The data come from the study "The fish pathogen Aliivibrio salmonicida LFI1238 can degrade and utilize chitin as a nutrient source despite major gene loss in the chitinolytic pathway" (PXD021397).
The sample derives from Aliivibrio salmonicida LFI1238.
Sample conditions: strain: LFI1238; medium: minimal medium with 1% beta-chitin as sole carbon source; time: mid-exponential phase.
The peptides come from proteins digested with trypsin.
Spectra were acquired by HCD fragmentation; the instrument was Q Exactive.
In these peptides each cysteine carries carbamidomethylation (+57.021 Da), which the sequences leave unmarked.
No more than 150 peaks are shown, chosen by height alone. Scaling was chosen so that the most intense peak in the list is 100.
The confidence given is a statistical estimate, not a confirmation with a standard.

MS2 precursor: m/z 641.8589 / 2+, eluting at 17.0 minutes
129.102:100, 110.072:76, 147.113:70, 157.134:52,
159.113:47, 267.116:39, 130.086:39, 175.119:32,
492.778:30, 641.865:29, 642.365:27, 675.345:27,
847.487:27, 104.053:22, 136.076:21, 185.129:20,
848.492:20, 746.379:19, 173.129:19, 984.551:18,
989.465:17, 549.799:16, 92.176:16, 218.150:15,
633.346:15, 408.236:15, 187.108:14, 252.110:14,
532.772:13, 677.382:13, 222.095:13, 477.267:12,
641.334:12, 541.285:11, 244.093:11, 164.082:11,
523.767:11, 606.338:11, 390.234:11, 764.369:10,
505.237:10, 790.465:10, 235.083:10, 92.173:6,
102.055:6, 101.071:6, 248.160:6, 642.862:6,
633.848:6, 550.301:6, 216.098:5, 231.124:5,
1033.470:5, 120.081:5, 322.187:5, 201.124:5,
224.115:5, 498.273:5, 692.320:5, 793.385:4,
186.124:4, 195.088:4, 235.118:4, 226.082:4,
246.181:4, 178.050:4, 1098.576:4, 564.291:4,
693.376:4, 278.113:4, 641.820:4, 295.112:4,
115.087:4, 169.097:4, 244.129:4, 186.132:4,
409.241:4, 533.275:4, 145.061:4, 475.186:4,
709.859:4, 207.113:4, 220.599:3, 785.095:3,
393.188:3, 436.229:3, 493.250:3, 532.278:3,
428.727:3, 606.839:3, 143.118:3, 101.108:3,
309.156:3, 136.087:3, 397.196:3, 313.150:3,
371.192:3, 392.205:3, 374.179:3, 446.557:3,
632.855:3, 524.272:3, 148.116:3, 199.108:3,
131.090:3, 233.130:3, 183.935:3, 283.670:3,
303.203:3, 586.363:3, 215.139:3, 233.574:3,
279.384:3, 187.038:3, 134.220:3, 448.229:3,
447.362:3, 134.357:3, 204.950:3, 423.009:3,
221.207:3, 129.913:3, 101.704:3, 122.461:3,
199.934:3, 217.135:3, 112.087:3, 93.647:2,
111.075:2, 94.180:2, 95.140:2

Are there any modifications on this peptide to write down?
Negative.

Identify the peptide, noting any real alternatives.
AINHGLSISSGVK
Match probability: 0.99

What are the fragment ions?
m/z 101.108: imm(K)
m/z 110.072: imm(H)
m/z 111.075: imm(H) isotope
m/z 129.102: y1-H2O
m/z 130.086: y1-NH3
m/z 131.090: y1-NH3 isotope
m/z 145.061: internal SG
m/z 147.113: y1
m/z 148.116: y1 isotope
m/z 157.134: a2
m/z 173.129: internal LS-CO
m/z 185.129: b2
m/z 186.132: b2 isotope
m/z 195.088: internal HG
m/z 201.124: internal LS
m/z 224.115: internal NH-CO
m/z 244.129: internal SGV
m/z 246.181: y2
m/z 252.110: internal NH
m/z 303.203: y3
m/z 390.234: y4
m/z 408.236: a4
m/z 409.241: a4 isotope
m/z 436.229: b4
m/z 477.267: y5
m/z 492.778: y10 2+
m/z 493.250: b5
m/z 541.285: y11-NH3 2+
m/z 549.799: y11 2+
m/z 550.301: y11 2+ isotope
m/z 606.338: b6
m/z 632.855: p-H2O 2+
m/z 633.346: p-NH3 2+
m/z 633.848: p-NH3 2+ isotope
m/z 677.382: y7
m/z 790.465: y8
m/z 847.487: y9
m/z 848.492: y9 isotope
m/z 984.551: y10
Probably mixed in: MYNEAGITNDR (2+), giving y1 175.119, b2 295.112, y4 505.237, y6 675.345, y7 746.379, y9 989.465